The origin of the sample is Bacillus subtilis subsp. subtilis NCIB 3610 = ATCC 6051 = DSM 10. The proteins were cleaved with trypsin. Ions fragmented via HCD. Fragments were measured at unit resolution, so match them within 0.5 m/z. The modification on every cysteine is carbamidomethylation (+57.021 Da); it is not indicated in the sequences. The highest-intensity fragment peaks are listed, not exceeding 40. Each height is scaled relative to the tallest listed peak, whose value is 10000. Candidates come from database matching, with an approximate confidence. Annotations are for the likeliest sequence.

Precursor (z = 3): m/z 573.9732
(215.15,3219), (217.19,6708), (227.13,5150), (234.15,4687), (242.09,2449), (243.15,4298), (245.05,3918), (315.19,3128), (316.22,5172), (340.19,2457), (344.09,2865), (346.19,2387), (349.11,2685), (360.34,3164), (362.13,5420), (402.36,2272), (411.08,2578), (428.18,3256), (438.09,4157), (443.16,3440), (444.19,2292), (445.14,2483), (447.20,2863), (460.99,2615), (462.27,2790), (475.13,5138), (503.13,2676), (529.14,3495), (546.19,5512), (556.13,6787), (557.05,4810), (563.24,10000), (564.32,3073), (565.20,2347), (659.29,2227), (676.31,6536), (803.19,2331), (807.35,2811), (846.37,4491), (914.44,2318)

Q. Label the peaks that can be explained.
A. 234.15 y2, 349.11 y3, 462.27 y4, 563.24 y5, 676.31 y6, 846.37 y8, 245.05 b2, 316.22 b3, 447.20 b4, 803.19 b7, 402.36 b7(2+), 438.09 b8(2+), 445.14 y4-NH3, 659.29 y6-NH3, 564.32 y5 iso1

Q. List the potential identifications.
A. MLAMLENAGLITLDSK
Assignment confidence: 0.99

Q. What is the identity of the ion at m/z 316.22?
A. The peak at m/z 316.22 is assigned to b3, which represents the first 3 residues (MLA), charge 1+.